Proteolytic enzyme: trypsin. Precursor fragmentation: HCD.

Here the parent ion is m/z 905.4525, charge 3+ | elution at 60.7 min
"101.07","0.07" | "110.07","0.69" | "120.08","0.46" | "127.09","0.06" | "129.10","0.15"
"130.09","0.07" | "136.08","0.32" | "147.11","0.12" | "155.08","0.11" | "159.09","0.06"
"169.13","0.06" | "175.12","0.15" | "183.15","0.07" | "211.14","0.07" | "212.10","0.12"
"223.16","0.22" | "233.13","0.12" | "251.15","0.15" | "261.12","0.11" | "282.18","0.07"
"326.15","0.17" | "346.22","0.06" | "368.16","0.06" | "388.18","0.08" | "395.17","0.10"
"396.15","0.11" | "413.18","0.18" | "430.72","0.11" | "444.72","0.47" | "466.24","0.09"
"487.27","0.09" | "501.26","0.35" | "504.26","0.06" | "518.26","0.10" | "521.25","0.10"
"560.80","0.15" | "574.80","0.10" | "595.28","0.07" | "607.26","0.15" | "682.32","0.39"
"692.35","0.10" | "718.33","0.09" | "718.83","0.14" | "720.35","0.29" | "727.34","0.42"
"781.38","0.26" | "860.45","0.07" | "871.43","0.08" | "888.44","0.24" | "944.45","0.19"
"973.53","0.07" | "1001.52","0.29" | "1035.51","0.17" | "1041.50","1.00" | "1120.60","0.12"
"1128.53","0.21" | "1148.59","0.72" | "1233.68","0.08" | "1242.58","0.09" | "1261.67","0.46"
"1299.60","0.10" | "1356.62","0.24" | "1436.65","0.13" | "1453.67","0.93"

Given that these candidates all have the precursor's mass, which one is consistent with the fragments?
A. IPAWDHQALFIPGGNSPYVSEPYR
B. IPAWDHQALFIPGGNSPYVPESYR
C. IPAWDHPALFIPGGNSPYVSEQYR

Pick C, IPAWDHPALFIPGGNSPYVSEQYR.

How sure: 99%
Labelled peaks: y8+ at 1041.50, y13+ at 1453.67, b10+ at 1148.59, imm H at 110.07, b8++ at 444.72, imm F at 120.08, b11+ at 1261.67, y13++ at 727.34, y5+ at 682.32, b9++ at 501.26, imm Y at 136.08, b6+ at 720.35, b9+ at 1001.52, y6+ at 781.38, y12+ at 1356.62, b8+ at 888.44, y9+ at 1128.53, y7+ at 944.45, int PGGNS at 413.18, int PGGN at 326.15, int PAWDH at 607.26, y1+ at 175.12, y13-NH3++ at 718.83, y13-NH3+ at 1436.65, int PY-CO at 233.13, int PGG at 212.10, a10+ at 1120.60, int PG at 155.08, int PY at 261.12, b10++ at 574.80, y8++ at 521.25, y11+ at 1299.60, a6+ at 692.35, y3+ at 466.24, y10+ at 1242.58, y13-H2O++ at 718.33, a11+ at 1233.68, b3+ at 282.18, a9+ at 973.53, a2+ at 183.15, imm Q at 101.07, y4+ at 595.28, b2+ at 211.14, imm W at 159.09, int PG-CO at 127.09